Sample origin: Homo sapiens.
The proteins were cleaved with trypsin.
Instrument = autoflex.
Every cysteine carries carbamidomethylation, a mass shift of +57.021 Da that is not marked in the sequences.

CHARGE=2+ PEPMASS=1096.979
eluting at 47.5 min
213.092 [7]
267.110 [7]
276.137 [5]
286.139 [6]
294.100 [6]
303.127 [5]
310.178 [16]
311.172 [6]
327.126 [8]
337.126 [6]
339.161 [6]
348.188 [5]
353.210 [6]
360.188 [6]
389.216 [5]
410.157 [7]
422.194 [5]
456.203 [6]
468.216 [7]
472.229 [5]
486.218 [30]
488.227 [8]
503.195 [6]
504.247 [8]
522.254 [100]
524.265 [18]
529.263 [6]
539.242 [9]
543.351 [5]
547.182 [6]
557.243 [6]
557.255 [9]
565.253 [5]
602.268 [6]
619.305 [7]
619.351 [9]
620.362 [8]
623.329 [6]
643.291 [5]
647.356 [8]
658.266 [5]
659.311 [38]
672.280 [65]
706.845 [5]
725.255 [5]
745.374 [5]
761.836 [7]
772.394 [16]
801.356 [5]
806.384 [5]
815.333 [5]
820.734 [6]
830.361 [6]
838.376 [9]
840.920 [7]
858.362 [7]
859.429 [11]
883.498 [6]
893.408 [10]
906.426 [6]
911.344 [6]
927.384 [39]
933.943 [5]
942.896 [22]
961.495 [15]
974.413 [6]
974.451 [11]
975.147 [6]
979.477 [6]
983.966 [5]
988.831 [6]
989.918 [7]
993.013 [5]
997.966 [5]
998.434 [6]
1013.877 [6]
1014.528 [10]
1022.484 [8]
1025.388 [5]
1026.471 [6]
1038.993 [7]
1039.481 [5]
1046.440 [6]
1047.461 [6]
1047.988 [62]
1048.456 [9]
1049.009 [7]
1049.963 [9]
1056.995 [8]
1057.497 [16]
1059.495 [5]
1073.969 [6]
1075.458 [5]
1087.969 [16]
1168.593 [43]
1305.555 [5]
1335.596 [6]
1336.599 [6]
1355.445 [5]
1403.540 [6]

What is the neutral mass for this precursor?
By the relation M = (m/z − 1.00728) × 2, M is 2191.943 Da.

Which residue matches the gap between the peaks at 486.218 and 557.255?
Gap: 71.037 | Match: alanine (A) | Residue mass: 71.037

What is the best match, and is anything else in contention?
1. TPSAEADWS(+79.97)PGLELHPDYK - 0.99

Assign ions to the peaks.
286.139	b3
310.178	y2
339.161	b4-H2O
456.203	int. PSAEA
486.218	b5
504.247	y4-H2O
522.254	y4
529.263	a6
539.242	b6-H2O
557.255	b6
619.305	y11-H3PO4(2+)
659.311	y5
672.280	b7
772.394	y6
830.361	a8
858.362	b8
893.408	b17-H3PO4(2+)
927.384	b9-H3PO4
1014.528	y8
1046.440	y18(2+)
1047.988	precursor-H3PO4(2+)
1087.969	precursor-H2O(2+)
1168.593	y10
1335.596	y11
1336.599	y11+i
1403.540	b13-H2O

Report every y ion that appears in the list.
y2, y4, y5, y6, y8, y10, y11 and y18.

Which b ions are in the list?
b3, b5, b6, b7 and b8.

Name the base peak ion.
Ion y4 is the peak at m/z 522.254: the last 4 residues (PDYK), charge 1+.

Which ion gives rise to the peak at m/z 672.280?
mz=672.280; ion=b7; description=the first 7 residues (TPSAEAD), charge 1+